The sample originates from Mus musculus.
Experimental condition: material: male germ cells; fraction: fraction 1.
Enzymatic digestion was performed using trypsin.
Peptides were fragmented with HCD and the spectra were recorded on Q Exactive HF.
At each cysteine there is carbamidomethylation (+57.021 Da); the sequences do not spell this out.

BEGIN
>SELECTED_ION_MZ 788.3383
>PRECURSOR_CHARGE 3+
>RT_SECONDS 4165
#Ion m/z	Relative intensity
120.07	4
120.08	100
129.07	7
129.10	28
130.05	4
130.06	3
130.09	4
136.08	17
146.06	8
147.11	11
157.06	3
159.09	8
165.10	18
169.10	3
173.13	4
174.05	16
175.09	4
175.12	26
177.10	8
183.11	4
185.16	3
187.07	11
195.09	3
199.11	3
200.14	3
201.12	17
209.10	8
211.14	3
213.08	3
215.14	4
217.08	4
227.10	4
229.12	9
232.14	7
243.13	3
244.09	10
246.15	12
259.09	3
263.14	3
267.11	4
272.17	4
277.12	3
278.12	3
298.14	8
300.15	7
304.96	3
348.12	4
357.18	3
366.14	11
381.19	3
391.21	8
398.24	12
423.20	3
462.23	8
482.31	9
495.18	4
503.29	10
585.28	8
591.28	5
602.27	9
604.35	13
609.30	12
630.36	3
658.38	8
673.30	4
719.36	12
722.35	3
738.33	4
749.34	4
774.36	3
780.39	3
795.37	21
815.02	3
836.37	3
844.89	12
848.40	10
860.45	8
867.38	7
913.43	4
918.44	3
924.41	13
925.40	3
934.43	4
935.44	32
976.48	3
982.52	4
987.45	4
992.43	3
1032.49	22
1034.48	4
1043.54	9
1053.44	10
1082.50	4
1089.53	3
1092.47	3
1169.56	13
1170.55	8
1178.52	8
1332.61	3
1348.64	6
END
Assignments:
120.08	immonium F
175.12	y1
209.10	b2
232.14	y2
278.12	b3-H3PO4
391.21	b4-H3PO4
503.29	y5
585.28	y11++
602.27	b5
604.35	y6
719.36	y7
749.34	b6
780.39	b7-H3PO4
848.40	y8
935.44	y9
992.43	b8
1082.50	y10
1169.56	y11
Peptide candidates:
1. AHS(+79.97)LLFENSDSFSEDTGTLGR | highly likely
Mods: phosphorylation on S3 | Calculated mass: 2362.0114 Da | Precursor error: -7.8 ppm | Share of listed intensity explained: 33% | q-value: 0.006 | Species: Mus musculus | Residues whose order the peaks leave open: A1-H2, S3-L5, E7-N8, S9-D10, G17-L19